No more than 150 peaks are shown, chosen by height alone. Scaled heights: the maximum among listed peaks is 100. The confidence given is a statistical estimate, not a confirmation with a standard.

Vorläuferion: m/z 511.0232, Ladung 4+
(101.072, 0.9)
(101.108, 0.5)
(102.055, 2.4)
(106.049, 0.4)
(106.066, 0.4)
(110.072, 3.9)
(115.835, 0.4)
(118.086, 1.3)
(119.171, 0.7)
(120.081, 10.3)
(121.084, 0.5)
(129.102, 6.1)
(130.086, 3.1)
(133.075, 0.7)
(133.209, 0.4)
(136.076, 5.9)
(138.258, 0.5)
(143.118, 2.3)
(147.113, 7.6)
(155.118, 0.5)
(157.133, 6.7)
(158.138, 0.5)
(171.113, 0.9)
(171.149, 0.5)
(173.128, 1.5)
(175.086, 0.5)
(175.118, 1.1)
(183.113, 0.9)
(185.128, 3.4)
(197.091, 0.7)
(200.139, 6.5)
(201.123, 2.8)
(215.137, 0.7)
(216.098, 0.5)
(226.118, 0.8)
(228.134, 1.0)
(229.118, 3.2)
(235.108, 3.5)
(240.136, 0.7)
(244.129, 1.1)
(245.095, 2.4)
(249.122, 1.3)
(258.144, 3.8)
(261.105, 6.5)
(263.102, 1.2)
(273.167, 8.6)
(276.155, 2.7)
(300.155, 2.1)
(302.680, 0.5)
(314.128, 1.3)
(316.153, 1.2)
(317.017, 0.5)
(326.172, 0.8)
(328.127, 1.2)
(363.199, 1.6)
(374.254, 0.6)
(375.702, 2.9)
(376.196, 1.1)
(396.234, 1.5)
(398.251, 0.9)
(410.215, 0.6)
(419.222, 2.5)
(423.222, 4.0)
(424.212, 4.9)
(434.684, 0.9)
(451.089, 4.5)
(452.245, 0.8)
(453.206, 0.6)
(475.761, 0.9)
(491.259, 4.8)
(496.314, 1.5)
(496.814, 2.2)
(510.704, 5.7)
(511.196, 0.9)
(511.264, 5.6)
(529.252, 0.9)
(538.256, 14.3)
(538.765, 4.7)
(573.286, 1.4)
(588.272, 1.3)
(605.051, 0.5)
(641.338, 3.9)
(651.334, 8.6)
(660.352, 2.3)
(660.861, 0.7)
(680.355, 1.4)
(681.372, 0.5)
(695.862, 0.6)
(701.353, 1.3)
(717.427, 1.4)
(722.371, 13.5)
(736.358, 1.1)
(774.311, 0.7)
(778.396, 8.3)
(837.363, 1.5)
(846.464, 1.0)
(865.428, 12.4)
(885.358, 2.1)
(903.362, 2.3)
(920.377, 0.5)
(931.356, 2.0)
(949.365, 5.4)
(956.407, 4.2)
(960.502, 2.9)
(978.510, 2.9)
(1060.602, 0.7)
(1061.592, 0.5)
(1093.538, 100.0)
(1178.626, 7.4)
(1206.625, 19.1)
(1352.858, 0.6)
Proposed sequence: RLQAGDHSLDLLALDFEK
P(correct): 99%
Mods: none
Precursor error: -0.2 ppm
Share of listed intensity explained: 70%
Bond coverage: 13 of 17
Neutral mass: 2040.064 Da
Peaks accounted for:
b10 1093.538
b11 1206.625
y4 538.256
y6 722.371
b8 865.428
immonium F 120.081
y5 651.334
b7 778.396
y1 147.113
a11 1178.626
int(LA-CO) 157.133
y1-H2O 129.102
b8-H2O^2 424.212
b10-NH3^2 538.765
y3 423.222
immonium H 110.072
b6 641.338
y2-H2O 258.144
int(DF-CO) 235.108
int(LA) 185.128
int(LD) 229.118
y1-NH3 130.086
b9 978.510
b9-H2O 960.502
int(SL) 201.123
y2 276.155
immonium E 102.055
b12^2 660.352
int(ALD) 300.155
int(SL-CO) 173.128
int(DF) 263.102
int(SLD) 316.153
int(SL-H2O) 183.113
immonium Q 101.072
b3 398.251
y5^2 326.172
int(DHSL) 453.206
int(LA-CO)+i 158.138
immonium F+i 121.084
immonium K 101.108

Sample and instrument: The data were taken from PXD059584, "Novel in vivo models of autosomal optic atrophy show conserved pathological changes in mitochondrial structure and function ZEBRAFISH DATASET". The sample is from Danio rerio. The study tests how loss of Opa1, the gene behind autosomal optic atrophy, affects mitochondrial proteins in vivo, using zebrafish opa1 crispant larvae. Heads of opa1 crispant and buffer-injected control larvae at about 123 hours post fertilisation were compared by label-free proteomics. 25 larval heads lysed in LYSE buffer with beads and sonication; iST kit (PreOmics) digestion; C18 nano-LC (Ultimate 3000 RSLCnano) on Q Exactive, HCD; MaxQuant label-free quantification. Conditions of this sample: material: larval heads. Protease used: trypsin. The experiment used Q Exactive as its mass spectrometer. Fragment peaks have been charge-reduced to 1+ wherever their charge could be determined.